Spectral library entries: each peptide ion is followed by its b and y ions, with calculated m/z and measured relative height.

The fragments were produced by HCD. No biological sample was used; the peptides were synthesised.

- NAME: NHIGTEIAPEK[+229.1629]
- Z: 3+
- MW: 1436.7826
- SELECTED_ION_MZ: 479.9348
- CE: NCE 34
Ion m/z	norm. int.	annotation
252.109	19	b2
301.689	100	y3²⁺
326.656	2	b6²⁺
337.208	4	y4²⁺
365.193	17	b3
376.276	38	y1
383.198	3	b7²⁺
422.215	4	b4
505.318	38	y2
523.262	4	b5
602.371	100	y3
652.305	55	b6
673.408	7	y4
765.389	25	b7
836.426	7	b8

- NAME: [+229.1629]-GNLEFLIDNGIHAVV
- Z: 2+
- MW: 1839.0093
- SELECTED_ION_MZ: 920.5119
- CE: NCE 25
Ion m/z	norm. int.	annotation
401.235	1	b2
425.251	22	y4
514.319	1	b3
538.335	1	y5
595.356	2	y6
643.361	6	b4
709.399	8	y7
776.920	81	b12²⁺
777.420	45	y14²⁺
790.430	5	b5
812.438	98	b13²⁺
824.426	3	y8
861.972	100	b14²⁺
903.514	10	b6
937.510	1	y9
1016.598	7	b7
1131.625	12	b8
1245.668	3	b9
1302.689	8	b10
1415.773	20	b11

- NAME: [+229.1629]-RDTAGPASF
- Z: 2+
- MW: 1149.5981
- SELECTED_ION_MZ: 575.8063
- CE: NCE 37
Ion m/z	norm. int.	annotation
166.086	56	y1
253.118	53	y2
324.155	2	y3
337.195	6	b4²⁺
365.706	48	b5²⁺
386.271	8	b1
414.232	100	b6²⁺
421.208	12	y4
449.751	88	b7²⁺
478.230	7	y5
493.267	51	b8²⁺
501.298	20	b2
549.267	1	y6
602.346	6	b3
650.314	2	y7
673.383	11	b4
730.405	57	b5
827.457	7	b6
898.494	22	b7
985.526	6	b8

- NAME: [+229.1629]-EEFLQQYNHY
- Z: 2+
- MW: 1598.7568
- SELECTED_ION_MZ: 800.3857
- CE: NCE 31
Ion m/z	norm. int.	annotation
319.140	62	y2
359.213	10	b1
433.183	17	y3
488.255	27	b2
596.246	8	y4
635.324	51	b3
709.849	30	b9²⁺
748.408	70	b4
876.466	90	b5
1004.525	100	b6
1167.588	49	b7
1281.631	80	b8

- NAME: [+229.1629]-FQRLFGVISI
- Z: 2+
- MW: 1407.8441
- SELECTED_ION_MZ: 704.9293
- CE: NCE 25
Ion m/z	norm. int.	annotation
132.102	3	y1
219.134	27	y2
332.218	11	y3
377.239	6	b1
461.279	6	b5²⁺
489.790	3	b6²⁺
539.324	31	b7²⁺
595.866	100	b8²⁺
639.382	63	b9²⁺
921.551	6	b5
978.572	4	b6
1032.620	6	y9
1077.641	18	b7
1190.725	15	b8

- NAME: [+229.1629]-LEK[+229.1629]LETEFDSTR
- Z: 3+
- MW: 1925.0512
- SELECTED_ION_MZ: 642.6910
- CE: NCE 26
Ion m/z	norm. int.	annotation
175.119	9	y1
276.167	2	y2
343.254	3	b1
363.199	53	y3
415.281	3	b3²⁺
471.823	6	b4²⁺
472.297	3	b2
536.344	21	b5²⁺
586.868	4	b6²⁺
625.294	6	y5
651.389	19	b7²⁺
724.924	6	b8²⁺
727.888	7	y10²⁺
754.337	1	y6
782.437	100	b9²⁺
792.409	8	y11²⁺
825.953	8	b10²⁺
855.384	8	y7
876.477	12	b11²⁺
984.427	2	y8
1097.511	2	y9